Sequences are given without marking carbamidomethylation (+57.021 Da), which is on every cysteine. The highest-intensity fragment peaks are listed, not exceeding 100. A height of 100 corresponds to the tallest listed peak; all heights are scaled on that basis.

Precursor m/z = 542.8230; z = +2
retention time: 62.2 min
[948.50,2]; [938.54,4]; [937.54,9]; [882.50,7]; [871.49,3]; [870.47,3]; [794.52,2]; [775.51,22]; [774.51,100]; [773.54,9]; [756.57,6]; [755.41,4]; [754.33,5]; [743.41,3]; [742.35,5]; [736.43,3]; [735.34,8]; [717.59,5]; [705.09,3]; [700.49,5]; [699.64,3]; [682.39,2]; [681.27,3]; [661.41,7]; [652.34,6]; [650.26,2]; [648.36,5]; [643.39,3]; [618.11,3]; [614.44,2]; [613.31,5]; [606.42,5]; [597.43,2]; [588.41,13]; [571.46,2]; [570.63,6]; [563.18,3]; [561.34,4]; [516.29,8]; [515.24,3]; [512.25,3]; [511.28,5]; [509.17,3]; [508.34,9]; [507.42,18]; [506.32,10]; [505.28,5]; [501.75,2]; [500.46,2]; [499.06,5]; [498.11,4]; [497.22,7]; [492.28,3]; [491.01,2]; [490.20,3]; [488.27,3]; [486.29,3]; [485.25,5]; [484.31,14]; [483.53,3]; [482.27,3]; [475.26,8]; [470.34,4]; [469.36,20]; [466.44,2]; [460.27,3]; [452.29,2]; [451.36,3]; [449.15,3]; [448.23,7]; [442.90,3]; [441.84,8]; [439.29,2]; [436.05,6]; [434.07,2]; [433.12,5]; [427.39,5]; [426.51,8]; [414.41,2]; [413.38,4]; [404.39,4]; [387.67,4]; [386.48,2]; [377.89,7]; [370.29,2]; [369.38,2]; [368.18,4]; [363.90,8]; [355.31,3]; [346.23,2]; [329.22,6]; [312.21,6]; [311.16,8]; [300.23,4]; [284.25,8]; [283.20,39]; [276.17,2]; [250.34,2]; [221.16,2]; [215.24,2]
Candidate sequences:
#1 FYGELALK(+8.01)K(+8.01) (confidence 0.99)
Error: +1.4 ppm
Cleavages seen: 6 of 8
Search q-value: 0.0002
Species: Homo sapiens
Measured neutral mass: 1083.631 Da
Stretches of unproven order: L7-K9
What each peak is:
m/z 774.51: y7+
m/z 283.20: a2+
m/z 775.51: y7+ isotope
m/z 469.36: y8++
m/z 588.41: y5+
m/z 937.54: y8+
m/z 475.26: y4+
m/z 311.16: b2+
m/z 497.22: b4+
m/z 700.49: y6-NH3+
m/z 368.18: b3+
m/z 938.54: y8+ isotope
m/z 404.39: y3+
m/z 681.27: b6+

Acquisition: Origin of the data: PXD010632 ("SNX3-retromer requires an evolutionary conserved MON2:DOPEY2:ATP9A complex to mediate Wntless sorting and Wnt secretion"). Sample from Homo sapiens. Experimental condition: strain: RPE-1; material: cell lysate; extract: GFP nanotrap immunoprecipitation; silac channels: GFP (light), GFP-SNX3 (medium), GFP-SNX12 (heavy). Proteins were subjected to digestion with trypsin. Fragmentation was carried out by CID, with LTQ Orbitrap Velos as the instrument. MS2 resolution: low (0.5 m/z tolerance).